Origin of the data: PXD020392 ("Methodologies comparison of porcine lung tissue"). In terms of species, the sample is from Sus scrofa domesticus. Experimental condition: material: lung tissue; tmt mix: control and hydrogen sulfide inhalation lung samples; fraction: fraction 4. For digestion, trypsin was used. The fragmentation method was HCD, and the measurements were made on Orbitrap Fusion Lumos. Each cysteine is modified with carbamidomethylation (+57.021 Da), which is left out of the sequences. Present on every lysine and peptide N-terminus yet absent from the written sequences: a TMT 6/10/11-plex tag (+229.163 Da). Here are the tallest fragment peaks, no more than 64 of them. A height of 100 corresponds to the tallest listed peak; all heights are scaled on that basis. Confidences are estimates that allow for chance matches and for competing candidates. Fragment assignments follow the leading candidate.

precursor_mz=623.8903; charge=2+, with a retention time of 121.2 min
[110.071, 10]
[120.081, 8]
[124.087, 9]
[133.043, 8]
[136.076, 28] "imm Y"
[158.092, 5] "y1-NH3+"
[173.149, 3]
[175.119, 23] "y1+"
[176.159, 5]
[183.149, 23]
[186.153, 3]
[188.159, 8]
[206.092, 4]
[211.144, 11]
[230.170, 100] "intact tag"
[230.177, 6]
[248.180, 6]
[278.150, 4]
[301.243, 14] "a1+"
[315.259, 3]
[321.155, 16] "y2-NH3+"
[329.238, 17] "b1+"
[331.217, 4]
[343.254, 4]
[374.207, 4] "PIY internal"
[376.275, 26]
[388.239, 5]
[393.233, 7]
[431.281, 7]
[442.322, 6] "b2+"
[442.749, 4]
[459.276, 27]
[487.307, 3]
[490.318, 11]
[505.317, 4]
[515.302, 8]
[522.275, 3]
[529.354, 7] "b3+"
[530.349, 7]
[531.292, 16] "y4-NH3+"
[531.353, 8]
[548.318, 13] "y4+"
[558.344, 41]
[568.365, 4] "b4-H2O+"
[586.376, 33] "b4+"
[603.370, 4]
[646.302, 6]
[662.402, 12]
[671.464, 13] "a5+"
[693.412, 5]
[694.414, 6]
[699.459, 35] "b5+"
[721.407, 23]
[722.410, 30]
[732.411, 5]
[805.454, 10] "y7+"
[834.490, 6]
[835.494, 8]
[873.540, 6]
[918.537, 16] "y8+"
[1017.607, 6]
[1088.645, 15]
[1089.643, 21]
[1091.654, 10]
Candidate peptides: {"VISGIPIYR": "99%"}
PTMs: only the fixed ones; Formula: C56[13C]4H100N13[15N]O14; Backbone bonds with an ion: 6 of 8; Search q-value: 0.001